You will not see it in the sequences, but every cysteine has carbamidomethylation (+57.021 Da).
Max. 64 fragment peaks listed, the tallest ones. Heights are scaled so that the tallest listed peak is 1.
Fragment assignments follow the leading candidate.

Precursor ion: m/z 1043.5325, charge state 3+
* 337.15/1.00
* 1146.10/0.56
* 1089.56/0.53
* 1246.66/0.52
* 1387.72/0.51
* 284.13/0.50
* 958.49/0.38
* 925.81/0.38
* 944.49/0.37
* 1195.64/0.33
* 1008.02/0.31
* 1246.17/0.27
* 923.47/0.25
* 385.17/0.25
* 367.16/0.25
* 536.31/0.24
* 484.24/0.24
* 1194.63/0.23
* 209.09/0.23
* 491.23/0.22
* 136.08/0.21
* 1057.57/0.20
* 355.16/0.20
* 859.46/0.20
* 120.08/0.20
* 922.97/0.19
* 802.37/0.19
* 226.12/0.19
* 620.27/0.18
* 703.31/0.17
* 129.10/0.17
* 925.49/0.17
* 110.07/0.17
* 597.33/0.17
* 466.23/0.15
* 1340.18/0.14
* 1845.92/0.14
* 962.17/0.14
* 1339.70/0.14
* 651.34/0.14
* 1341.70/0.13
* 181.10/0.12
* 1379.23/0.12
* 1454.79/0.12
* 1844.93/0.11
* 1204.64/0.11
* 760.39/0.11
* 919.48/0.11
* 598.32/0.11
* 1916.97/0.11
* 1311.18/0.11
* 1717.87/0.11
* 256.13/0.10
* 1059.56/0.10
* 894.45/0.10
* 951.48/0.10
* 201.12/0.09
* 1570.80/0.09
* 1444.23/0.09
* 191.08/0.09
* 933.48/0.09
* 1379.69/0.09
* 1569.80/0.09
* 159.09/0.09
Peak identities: 536.31 -> y4, 651.34 -> y5 +D, 944.49 -> y8 +GHV, 1057.57 -> y9 +I, 1194.63 -> y10 +H, 1341.70 -> y11 +F, 1454.79 -> y12 +L, 1569.80 -> y13 +D, 894.45 -> y15++ +AF, 1844.93 -> y16 +G, 922.97 -> y16++, 958.49 -> y17++ +A, 1008.02 -> y18++ +V, 1089.56 -> y19++ +Y, 1146.10 -> y20++ +I, 1195.64 -> y21++ +V, 1246.17 -> y22++ +T, 1387.72 -> y25++ +PGE, 925.49 -> y25+++, 355.16 -> b3 +EPQ, 951.48 -> b9, 129.10 -> y1-H2O, 209.09 -> b2-H2O, 337.15 -> b3-H2O, 491.23 -> b5-H2O, 620.27 -> b6-H2O, 933.48 -> b9-H2O, 1916.97 -> b18-H2O, 201.12 -> internal TV, 226.12 -> internal PQ, 284.13 -> internal PGE, 385.17 -> internal PGET, 484.24 -> internal PGETV, 597.33 -> internal PGETVI, 110.07 -> immonium H, 120.08 -> immonium F, 136.08 -> immonium Y, 923.47 -> y16++ M+1, 925.81 -> y25+++ M+1, 1246.66 -> y22++ M+1, 1570.80 -> y13 M+1, 1845.92 -> y16 M+1
Best hit: EPQPGETVIYVAGAFDLFHIGHVDFLEK
Match confidence: 99%
Theoretical neutral mass: 3127.5655 Da
Mass error: +3.3 ppm
Matched intensity: 79%
Cleavages seen: 17 of 27
Observed mass: 3127.576 Da

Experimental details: Sample source (organism): Homo sapiens. The digestion used trypsin. For these spectra the fragmentation method was HCD.